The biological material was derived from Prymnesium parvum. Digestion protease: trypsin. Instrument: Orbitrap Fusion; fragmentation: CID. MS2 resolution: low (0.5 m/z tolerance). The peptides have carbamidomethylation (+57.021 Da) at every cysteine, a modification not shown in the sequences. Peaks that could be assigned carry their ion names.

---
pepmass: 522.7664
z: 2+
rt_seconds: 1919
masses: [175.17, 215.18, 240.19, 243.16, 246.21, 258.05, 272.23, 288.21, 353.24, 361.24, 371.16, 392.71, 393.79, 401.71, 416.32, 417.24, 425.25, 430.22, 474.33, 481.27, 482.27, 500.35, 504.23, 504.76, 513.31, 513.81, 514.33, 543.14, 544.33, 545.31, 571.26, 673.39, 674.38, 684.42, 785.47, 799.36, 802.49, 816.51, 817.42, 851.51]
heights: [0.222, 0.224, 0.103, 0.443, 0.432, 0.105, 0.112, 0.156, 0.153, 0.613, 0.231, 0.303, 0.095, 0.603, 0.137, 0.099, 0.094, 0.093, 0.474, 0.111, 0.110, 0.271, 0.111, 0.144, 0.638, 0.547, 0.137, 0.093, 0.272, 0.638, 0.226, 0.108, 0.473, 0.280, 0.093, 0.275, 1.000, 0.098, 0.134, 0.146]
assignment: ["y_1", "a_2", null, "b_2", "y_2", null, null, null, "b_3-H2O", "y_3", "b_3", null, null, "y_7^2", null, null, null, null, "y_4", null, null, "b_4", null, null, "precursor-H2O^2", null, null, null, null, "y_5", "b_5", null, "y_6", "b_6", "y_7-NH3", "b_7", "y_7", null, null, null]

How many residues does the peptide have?
The peptide has 9 residues.

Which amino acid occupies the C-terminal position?
It is arginine (R).

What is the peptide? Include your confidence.
LEQEAIDAR - high, 99%